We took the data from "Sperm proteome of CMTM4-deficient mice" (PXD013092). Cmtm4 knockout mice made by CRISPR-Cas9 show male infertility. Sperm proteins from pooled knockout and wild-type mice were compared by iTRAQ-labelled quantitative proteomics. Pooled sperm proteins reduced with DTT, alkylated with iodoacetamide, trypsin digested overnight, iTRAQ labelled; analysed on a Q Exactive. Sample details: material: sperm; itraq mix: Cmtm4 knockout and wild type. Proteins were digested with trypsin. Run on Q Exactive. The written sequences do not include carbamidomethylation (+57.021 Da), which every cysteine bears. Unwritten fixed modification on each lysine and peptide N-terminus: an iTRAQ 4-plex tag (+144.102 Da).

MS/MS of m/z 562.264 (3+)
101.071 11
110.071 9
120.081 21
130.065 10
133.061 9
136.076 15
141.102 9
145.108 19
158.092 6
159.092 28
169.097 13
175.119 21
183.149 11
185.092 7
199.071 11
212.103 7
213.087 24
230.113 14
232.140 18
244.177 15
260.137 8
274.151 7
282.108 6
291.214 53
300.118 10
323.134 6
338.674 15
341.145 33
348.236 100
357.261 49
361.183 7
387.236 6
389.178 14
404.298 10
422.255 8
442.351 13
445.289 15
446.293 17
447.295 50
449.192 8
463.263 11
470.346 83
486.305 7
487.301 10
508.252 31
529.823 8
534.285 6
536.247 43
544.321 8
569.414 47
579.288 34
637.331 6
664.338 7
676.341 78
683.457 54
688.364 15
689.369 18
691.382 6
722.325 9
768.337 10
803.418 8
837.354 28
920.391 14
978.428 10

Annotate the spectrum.
175.119 is y1 +R, 232.140 is y2 +G, 361.183 is y3 +E, 508.252 is y4 +F, 579.288 is y5 +A, 676.341 is y6 +P, 338.674 is y6(2+), 260.137 is b1 +D, 389.178 is b2 +E, 536.247 is b3 +F, 722.325 is b4 +W, 837.354 is b5 +D, 158.092 is y1-NH3, 920.391 is b6-H2O, 120.081 is F immonium, 159.092 is W immonium, 145.108 is tag ion

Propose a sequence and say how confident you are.
DEFWDTAPAFEGR
Match confidence: near certain, 99%

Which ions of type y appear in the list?
y1, y2, y3, y4, y5 and y6.

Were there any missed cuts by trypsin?
No missed sites.

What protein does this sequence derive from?
Ubiquitin domain-containing protein 1 (Ubtd1, Q91WB7), residues 52 to 64 (not unique: other genes encoding it, 1).